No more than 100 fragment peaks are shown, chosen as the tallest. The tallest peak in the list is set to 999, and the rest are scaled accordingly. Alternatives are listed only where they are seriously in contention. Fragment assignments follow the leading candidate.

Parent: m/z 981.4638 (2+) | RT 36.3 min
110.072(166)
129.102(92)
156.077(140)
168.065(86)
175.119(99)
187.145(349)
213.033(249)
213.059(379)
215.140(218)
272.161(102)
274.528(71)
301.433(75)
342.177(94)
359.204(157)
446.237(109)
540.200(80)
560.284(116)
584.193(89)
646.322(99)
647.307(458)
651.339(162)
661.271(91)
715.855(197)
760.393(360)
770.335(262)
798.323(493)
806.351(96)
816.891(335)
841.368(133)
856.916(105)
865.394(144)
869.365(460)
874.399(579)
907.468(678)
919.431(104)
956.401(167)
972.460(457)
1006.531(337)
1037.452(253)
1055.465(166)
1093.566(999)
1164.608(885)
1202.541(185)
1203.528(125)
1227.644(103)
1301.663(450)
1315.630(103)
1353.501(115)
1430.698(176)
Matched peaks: y10 1093.566 | y11 1164.608 | y8 907.468 | y16++ 874.399 | b7 798.323 | b8 869.365 | y6 647.307 | prec-H2O++ 972.460 | y12 1301.663 | y7 760.393 | a2 187.145 | y9 1006.531 | y15++ 816.891 | a7 770.335 | b10-H2O 1037.452 | b2 215.140 | y13++ 715.855 | b11 1202.541 | y13 1430.698 | b9 956.401 | b10 1055.465 | H immonium 110.072 | y12++ 651.339 | y16-H2O++ 865.394 | a8 841.368 | y5 560.284 | y4 446.237 | b12 1315.630 | y1 175.119 | b6 661.271
Best candidate: TIDSDEHASVFLSNGP(+15.99)TR
Chance of being right: 0.70
Neutral mass: 1960.913 Da

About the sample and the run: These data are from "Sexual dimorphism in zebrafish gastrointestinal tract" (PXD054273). Organism(s): Danio rerio. Conditions of this sample: material: gastrointestinal tract. Protease: trypsin. Instrument = Q Exactive HF; fragmentation = HCD.